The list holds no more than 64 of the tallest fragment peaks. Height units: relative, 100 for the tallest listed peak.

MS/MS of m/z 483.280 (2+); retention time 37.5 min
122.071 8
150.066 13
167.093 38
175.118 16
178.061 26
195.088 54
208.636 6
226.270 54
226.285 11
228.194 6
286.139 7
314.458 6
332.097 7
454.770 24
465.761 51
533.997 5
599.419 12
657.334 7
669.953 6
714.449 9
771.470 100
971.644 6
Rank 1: GHGDLVLVR, probability 99%
Mods: none
Chemical formula: C42H72N14O12
Matched intensity: 55%
Protein match: Uncharacterized protein (CHLRE_03g193050v5, A0A2K3DYG2)
Residues: 171-179
Taxon: Chlamydomonas reinhardtii
Precursor neutral mass: 964.545 Da
Fragment annotation:
122.071 8 n/a
150.066 13 n/a
167.093 38 a2
175.118 16 y1
178.061 26 n/a
195.088 54 b2
208.636 6 n/a
226.270 54 n/a
226.285 11 n/a
228.194 6 n/a
286.139 7 internal GDL
314.458 6 n/a
332.097 7 n/a
454.770 24 y8^2
465.761 51 n/a
533.997 5 n/a
599.419 12 y5
657.334 7 n/a
669.953 6 n/a
714.449 9 y6
771.470 100 y7
971.644 6 n/a

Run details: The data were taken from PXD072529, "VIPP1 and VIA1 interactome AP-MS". The study covers Synechocystis sp. PCC 6803 and Chlamydomonas reinhardtii. The proteins underwent trypsin digestion. Acquired with HCD fragmentation.